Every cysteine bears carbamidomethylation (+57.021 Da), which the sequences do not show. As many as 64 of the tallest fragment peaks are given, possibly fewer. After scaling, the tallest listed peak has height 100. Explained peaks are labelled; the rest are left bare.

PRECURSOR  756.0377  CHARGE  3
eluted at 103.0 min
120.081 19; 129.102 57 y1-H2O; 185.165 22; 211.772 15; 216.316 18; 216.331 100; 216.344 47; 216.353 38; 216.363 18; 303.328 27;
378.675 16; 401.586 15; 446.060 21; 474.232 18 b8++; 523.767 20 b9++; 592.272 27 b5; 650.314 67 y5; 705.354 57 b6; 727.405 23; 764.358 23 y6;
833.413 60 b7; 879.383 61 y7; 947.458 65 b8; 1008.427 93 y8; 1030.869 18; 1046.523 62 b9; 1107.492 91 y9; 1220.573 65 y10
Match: KANYDIQNVLVEDNPNYEK
Estimated confidence: 99%
Molecular formula: C99H152N26O35; Calculated monoisotopic mass: 2265.0913 Da; Precursor mass error: -0.0 ppm; Intensity explained: 66%; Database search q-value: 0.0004; Measured neutral mass: 2265.091 Da; Order not shown by the fragments: K1-D5, P15-K19

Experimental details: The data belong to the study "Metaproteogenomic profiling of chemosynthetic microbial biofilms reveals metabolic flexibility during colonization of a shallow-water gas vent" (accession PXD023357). Sample conditions: organism: microbial mat metagenome (Epsilon- and Gammaproteobacteria); material: filamentous microbial biofilm; setting: shallow-water marine gas vent, about 3 m depth; extract: total protein, Laemmli buffer and urea, in-gel trypsin digest; method: label-free nanoLC-MS/MS, C18, Q Exactive HF, data-dependent acquisition. Digestion of the proteins employed trypsin.